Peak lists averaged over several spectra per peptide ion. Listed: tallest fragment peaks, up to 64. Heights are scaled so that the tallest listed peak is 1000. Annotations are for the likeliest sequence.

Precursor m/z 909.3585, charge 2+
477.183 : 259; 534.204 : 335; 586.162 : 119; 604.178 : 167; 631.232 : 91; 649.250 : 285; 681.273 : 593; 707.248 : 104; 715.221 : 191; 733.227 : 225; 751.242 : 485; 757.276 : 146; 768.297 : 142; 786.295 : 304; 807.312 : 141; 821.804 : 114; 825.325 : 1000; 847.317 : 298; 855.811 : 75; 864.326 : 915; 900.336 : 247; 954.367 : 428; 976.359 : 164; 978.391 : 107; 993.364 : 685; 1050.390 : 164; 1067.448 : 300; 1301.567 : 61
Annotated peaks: 477.183 [y(6)]; 534.204 [y(7)]; 586.162 [b(7)-H2O]; 604.178 [b(7)]; 681.273 [y(8)]; 733.227 [b(8)-H2O]; 751.242 [b(8)]; 768.297 [y(9)]; 807.312 [y(10)-H2O]; 825.325 [y(10)]; 864.326 [b(9)]; 900.336 [prec-H2O²⁺]; 954.367 [y(11)]; 993.364 [b(10)]; 1050.390 [b(11)]; 1067.448 [y(12)]
Shortlist:
1) GDGDGDSFLEGSFGGDGASA | 90%
PTMs: none
Molecular formula: C74H104N20O34
Theoretical neutral mass: 1816.7024 Da
Share of listed intensity explained: 76%
Order taken from the database: G1-S7, G15-A20

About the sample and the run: The sample material stems from Zea mays. Ion dissociation was performed by CID.